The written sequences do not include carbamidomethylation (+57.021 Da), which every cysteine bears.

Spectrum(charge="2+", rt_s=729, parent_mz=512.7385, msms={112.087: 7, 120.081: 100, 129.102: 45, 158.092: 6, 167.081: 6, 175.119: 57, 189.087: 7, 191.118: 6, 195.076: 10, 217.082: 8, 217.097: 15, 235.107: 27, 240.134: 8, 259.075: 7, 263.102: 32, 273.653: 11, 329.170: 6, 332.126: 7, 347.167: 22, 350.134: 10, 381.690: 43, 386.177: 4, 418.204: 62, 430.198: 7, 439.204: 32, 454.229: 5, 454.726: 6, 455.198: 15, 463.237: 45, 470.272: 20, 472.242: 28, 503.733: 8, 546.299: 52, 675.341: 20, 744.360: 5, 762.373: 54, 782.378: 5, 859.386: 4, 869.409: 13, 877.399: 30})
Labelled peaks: immonium F (120.081), y4 (418.204), y1 (175.119), y7 (762.373), y5 (546.299), y7^2 (381.690), y8^2 (439.204), b2 (263.102), y8 (877.399), a2 (235.107), y3 (347.167), y6 (675.341), y5^2 (273.653), b3 (350.134), parent-18^2 (503.733), internal SE (217.082), internal SE-28 (189.087), immonium R-17 (112.087), b3-18 (332.126), y8-18^2 (430.198), y6-18^2 (329.170), y1-17 (158.092), y7-18 (744.360), y8-18 (859.386)
Possible peptides:
* FDSEKAGDR | near certain, 99%
Mods: none; Molecular formula: C42H65N13O17; Monoisotopic mass: 1023.4621 Da; Observed mass: 1023.462 Da; Order not fixed by the main ion series: G7-D8

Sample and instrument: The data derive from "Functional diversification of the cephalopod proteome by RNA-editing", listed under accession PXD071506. Species in the dataset: Homo sapiens and Doryteuthis pealeii. The protease used was trypsin. Fragmentation was carried out by HCD, with Orbitrap Exploris 480 as the instrument.